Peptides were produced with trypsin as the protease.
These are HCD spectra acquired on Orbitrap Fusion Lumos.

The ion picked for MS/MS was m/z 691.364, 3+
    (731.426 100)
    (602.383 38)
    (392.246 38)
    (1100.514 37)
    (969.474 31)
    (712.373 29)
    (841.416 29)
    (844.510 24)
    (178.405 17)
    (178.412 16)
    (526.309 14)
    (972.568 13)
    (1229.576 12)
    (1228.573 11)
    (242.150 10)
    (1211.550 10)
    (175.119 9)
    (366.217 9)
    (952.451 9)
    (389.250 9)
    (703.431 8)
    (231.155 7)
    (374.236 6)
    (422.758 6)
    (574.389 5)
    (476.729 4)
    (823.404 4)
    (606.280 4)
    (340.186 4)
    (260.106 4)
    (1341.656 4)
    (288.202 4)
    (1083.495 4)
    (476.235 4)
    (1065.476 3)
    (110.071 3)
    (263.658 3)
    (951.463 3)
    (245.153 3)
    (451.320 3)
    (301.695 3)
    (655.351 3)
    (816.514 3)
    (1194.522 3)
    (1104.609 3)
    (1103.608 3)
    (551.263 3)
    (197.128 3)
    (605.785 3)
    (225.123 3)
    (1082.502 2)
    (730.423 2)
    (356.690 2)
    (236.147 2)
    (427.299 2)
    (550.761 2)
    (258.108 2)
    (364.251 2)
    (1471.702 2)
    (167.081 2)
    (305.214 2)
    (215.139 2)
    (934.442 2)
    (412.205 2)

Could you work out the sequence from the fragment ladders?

A neutral mass of 2071.070 Da follows from the precursor at m/z 691.364 with charge 3+.

Series: y; read from: C-terminus; start: water plus a proton (19.018):
y1 175.119: +156.101 = R
y2 288.202: +113.083 = L/I
y3 389.250: +101.048 = T
y4 526.309: +137.059 = H
y5 655.351: +129.042 = E
y6 712.373: +57.022 = G
y7 841.416: +129.043 = E
y8 969.474: +128.058 = Q
y9 1100.514: +131.040 = M
y10 1228.573: +128.059 = Q
y11 1341.656: +113.083 = L/I
From the last y ion up to MH+: 730.42 = a stretch that the mass alone does not identify

b ladder as read from the N-terminus, with a proton (1.007) as the base:
b1 392.246: +391.239 = S with the terminal +304.21
b3 602.383: +210.137 = a gap (could be L/I + P, in either order)
b4 731.426: +129.043 = E
b5 844.510: +113.084 = L/I
b6 972.568: +128.058 = Q
b7 1103.608: +131.040 = M

These steps get as far as (+304.21)-S<210.137>ELQMQEGEHTLR, leaving the gaps open. L stands for leucine or isoleucine, which have the same mass.

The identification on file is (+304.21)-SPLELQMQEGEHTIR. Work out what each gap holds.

210.137 Da is PL, whose residues add up to 210.137.
Calculated mass 2071.069 Da; observed 2071.070 Da.

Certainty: 99%
Identified fragments: 175.12 [y1], 288.20 [y2], 389.25 [y3], 526.31 [y4], 263.66 [y4^2+], 655.35 [y5], 712.37 [y6], 356.69 [y6^2+], 841.42 [y7], 969.47 [y8], 1100.51 [y9], 550.76 [y9^2+], 1228.57 [y10], 1341.66 [y11], 392.25 [b1], 602.38 [b3], 731.43 [b4], 844.51 [b5], 972.57 [b6], 1103.61 [b7], 823.40 [y7-H2O], 412.21 [y7-H2O^2+], 951.46 [y8-H2O], 952.45 [y8-NH3], 476.24 [y8-H2O^2+], 476.73 [y8-NH3^2+], 1082.50 [y9-H2O], 1083.50 [y9-NH3], 1211.55 [y10-NH3], 605.79 [y10-H2O^2+], 606.28 [y10-NH3^2+], 364.25 [a1], 574.39 [a3], 703.43 [a4], 816.51 [a5], 197.13 [TI-H2O internal], 215.14 [TI internal], 242.15 [LQ internal], 258.11 [QE internal], 260.11 [QM internal], 340.19 [PLE internal], 110.07 [Imm-H], 305.21 [cleaved tag], 551.26 [y9^2+ M+1], 1104.61 [b7 M+1], 1229.58 [y10 M+1]